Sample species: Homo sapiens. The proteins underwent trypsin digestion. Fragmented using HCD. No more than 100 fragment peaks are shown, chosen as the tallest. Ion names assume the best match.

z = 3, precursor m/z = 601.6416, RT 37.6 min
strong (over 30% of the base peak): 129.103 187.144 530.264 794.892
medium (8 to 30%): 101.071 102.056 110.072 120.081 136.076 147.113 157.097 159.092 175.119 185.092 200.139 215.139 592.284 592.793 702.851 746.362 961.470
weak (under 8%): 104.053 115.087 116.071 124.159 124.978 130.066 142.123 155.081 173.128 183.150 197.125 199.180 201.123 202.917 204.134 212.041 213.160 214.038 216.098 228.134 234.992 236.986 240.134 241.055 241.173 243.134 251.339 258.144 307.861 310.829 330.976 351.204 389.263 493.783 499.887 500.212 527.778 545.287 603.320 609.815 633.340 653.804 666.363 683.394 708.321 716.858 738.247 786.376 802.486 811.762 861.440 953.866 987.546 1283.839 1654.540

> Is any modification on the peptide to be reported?
The answer is no.

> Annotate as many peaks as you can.
102.06 is E immonium, 120.08 is F immonium, 129.10 is y1-18, 147.11 is y1, 155.08 is int GP, 157.10 is int PS-28, 159.09 is W immonium, 185.09 is int PS, 187.14 is a2, 197.13 is b2-18, 204.13 is y2, 215.14 is b2, 240.13 is int EK-18, 258.14 is int EK, 351.20 is y3, 500.21 is int PSWE, 530.26 is y14^3+, 545.29 is y10^2+, 609.82 is y11^2+, 702.85 is y12^2+, 708.32 is y6, 746.36 is y13^2+, 786.38 is y14-17^2+, 794.89 is y14^2+, 961.47 is y9

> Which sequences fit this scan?
TIPSWEKGPVNNEFGK (0.99)